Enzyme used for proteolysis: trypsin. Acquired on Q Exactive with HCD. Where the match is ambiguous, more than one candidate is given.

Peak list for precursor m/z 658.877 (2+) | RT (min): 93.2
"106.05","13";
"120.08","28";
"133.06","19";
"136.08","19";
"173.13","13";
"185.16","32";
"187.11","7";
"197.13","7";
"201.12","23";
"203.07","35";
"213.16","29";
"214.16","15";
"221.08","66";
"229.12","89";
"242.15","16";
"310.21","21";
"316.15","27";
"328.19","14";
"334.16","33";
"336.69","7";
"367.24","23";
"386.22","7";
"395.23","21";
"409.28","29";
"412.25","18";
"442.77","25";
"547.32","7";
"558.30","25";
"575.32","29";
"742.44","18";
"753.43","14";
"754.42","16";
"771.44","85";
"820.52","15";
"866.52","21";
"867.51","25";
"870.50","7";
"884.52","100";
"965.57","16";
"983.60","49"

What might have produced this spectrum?
QIGLYPVLVIDS 99%

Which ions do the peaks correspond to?
* 884.52 = b8
* 229.12 = internal ID
* 771.44 = b7
* 221.08 = y2
* 983.60 = b9
* 203.07 = y2-H2O
* 334.16 = y3
* 185.16 = internal VL-CO
* 575.32 = b5
* 409.28 = internal PVLV
* 213.16 = internal VL
* 316.15 = y3-H2O
* 558.30 = b5-NH3
* 201.12 = internal ID-CO
* 866.52 = b8-H2O
* 395.23 = b4-NH3
* 310.21 = internal PVL
* 136.08 = imm(Y)
* 742.44 = y7
* 412.25 = b4
* 242.15 = b2
* 754.42 = b7-NH3
* 965.57 = b9-H2O
* 214.16 = a2
* 753.43 = b7-H2O
* 328.19 = internal VID
* 106.05 = y1
* 547.32 = a5
* 197.13 = internal PV

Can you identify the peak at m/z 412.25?
m/z: 412.25 | Ion: b4 | Description: the first 4 residues (QIGL), charge 1+

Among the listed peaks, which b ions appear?
b2, b4, b5, b7, b8 and b9.

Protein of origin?
Polymeric immunoglobulin receptor (PIGR, P01833), residues 168 to 179.

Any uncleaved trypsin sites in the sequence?
Zero.